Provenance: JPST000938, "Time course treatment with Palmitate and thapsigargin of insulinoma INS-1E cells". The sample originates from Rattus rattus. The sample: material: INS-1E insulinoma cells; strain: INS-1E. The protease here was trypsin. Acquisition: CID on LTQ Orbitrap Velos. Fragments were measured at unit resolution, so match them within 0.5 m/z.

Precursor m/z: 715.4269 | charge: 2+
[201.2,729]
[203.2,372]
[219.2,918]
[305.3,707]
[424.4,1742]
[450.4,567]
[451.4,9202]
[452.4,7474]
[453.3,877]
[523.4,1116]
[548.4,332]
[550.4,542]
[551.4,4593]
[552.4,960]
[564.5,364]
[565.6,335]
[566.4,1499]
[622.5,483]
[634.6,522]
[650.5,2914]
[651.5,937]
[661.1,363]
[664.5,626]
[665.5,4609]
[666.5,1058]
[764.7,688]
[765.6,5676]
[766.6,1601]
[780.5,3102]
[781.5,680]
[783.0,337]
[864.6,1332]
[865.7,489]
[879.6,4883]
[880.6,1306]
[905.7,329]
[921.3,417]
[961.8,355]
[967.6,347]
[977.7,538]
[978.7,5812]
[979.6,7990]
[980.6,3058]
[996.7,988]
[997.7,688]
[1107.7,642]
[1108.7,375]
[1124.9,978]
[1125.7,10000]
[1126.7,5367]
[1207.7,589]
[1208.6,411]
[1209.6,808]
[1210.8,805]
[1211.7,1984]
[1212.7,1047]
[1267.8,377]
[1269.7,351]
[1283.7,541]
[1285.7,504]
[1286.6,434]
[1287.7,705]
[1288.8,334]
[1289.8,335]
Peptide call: [+304.2054]-FVVDVDK[+304.2054] - near certain, 99%
Modifications: an iTRAQ 8-plex tag on the N-terminus and an iTRAQ 8-plex tag on K7; Bond coverage: 6 of 6; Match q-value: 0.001; Protein: 26S proteasome regulatory subunit 8 (Psmc5, P62198); Position in protein: 95-101; Order taken from the database: none
Annotated peaks:
mz,ion
424.4,a1+
451.4,y1+
523.4,a2+
548.4,y2-H2O+
551.4,b2+
552.4,b2+ isotope
566.4,y2+
622.5,a3+
650.5,b3+
651.5,b3+ isotope
665.5,y3+
666.5,y3+ isotope
765.6,b4+
766.6,b4+ isotope
780.5,y4+
781.5,y4+ isotope
864.6,b5+
865.7,b5+ isotope
879.6,y5+
880.6,y5+ isotope
978.7,y6+
979.6,b6+
980.6,b6+ isotope